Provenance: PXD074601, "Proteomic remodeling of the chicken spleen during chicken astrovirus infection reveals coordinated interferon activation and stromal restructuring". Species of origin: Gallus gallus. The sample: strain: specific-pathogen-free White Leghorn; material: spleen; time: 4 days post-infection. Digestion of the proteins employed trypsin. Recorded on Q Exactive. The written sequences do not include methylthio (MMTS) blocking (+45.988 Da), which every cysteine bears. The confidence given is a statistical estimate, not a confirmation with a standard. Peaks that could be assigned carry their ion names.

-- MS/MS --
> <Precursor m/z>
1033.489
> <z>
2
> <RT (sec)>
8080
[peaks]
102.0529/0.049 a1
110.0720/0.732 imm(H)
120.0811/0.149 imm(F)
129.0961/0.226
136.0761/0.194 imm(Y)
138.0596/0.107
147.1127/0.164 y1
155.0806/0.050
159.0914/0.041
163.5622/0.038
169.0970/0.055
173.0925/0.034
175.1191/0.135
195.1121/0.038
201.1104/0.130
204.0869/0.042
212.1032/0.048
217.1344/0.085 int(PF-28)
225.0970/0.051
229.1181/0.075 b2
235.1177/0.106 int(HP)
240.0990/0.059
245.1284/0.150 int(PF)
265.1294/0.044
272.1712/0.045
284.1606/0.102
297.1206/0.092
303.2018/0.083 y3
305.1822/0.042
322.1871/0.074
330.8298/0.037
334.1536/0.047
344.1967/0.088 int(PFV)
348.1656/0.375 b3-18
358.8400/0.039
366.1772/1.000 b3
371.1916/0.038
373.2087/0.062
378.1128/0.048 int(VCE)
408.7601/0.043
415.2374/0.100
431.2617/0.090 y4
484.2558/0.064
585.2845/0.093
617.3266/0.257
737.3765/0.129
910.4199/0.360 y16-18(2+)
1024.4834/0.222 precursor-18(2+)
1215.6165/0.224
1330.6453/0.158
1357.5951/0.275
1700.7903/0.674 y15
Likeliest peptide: EVHPFVASVCEVYEQGVK, probability 90%
Mods: only the fixed ones
Chemical formula: C92H140N22O28S2
Monoisotopic mass: 2064.9649 Da
Explained intensity: 61%
Bond coverage: 5 of 17
Stretches of unproven order: E1-V2, P4-E14, G16-V17